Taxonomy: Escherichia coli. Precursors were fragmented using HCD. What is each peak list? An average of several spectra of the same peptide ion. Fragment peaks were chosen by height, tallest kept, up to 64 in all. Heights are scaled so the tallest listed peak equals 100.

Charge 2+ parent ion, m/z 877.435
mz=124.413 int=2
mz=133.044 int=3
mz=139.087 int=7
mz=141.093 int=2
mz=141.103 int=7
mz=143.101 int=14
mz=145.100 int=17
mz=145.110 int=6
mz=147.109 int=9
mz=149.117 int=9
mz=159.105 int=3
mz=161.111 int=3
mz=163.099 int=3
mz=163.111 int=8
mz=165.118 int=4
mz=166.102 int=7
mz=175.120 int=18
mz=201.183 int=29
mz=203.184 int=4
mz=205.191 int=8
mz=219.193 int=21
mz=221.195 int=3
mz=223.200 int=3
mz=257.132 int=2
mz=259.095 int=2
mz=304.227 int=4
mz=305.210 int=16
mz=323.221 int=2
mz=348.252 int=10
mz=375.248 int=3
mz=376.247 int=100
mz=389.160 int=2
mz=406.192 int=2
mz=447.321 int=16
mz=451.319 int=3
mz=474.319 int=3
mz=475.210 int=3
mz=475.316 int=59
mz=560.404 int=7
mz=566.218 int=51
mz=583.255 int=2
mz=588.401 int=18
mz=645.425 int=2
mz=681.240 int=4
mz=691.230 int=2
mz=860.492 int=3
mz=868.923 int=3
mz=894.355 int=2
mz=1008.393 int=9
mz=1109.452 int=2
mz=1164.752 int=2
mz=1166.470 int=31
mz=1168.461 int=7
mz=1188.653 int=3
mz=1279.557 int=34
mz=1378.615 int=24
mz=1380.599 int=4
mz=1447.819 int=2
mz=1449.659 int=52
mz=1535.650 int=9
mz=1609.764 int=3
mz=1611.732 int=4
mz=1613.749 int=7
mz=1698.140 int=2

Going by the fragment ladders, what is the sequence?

Neutral mass 1752.855 Da (precursor m/z 877.435, 2+).

y ladder, starting at 19.018 for water plus a proton, read from the C-terminus:
y1 175.120: +156.102 = R
y3 406.192: +231.072 = possibly C + Q (order not shown)
y? 566.218: +160.026 = possibly C + G (order not shown)
y? 681.240: +115.022 = D
y? 894.355: +213.115 = possibly G + R, or N + V (order not shown)
y? 1008.393: +114.038 = N
y? 1109.452: +101.059 = T
y? 1166.470: +57.018 = G
y? 1279.557: +113.087 = L/I
y? 1378.615: +99.058 = V
Remaining mass between the last y ion and MH+: 375.25 = A with the terminal +304.21

b series, read from the N-terminus, beginning at a proton (1.007):
b1 376.247: +375.240 = A with the terminal +304.21
b2 475.316: +99.069 = V
b3 588.401: +113.085 = L/I
b4 645.425: +57.024 = G
b? 1188.653: +543.228 = residues not identified by this step

Combined: [+304.2054]-AVLGTN<213.115>D<160.026><231.072>R. These steps give only the mass of each gap. L = Leu or Ile.

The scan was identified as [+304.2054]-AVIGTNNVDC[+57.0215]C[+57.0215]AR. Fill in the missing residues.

213.115 = NV (calculated 213.111)
160.026 = C[+57.0215] (calculated 160.031)
231.072 = C[+57.0215]A (calculated 231.068)
The whole peptide comes to 1752.855 Da, against 1752.855 measured.

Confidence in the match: firm
Fragment annotation: 133.044 [imm C(cam)], 175.120 [y1], 305.210 [intact tag], 348.252 [a1], 376.247 [b1], 389.160 [y3-NH3], 406.192 [y3], 447.321 [a2], 475.316 [b2], 560.404 [a3], 566.218 [y4], 588.401 [b3], 645.425 [b4], 681.240 [y5], 868.923 [precursor-NH3 2+], 894.355 [y7], 1008.393 [y8], 1109.452 [y9], 1166.470 [y10], 1188.653 [b9], 1279.557 [y11], 1378.615 [y12]